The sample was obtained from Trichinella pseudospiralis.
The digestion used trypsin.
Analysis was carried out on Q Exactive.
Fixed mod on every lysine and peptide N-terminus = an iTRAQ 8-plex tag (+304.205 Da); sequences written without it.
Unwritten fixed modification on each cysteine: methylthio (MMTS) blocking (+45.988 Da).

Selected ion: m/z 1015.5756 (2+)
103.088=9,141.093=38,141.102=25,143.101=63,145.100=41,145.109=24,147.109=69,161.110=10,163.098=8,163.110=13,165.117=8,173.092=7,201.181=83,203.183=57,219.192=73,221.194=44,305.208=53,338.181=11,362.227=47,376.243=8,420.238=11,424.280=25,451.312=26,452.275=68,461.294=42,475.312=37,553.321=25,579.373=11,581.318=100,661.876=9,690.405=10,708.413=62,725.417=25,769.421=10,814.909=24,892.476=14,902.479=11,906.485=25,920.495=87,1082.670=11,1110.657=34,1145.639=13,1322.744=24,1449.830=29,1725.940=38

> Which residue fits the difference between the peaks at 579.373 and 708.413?
The spacing comes out at 129.040. That corresponds to glutamate (E), residue mass 129.043.

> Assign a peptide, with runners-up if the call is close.
FEPKPN(deam)EQK (90%)

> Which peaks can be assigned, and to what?
y1 (451.312); y2 (579.373); y3 (708.413); y5 (920.495); y7 (1449.830); y7^2 (725.417); b1 (452.275); b2 (581.318); b4 (1110.657); b6 (1322.744); b6^2 (661.876); y3-H2O (690.405); y5-H2O (902.479); a1 (424.280); a2 (553.321); a4 (1082.670); tag ion (305.208)

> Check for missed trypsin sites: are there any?
Missed cleavages: none.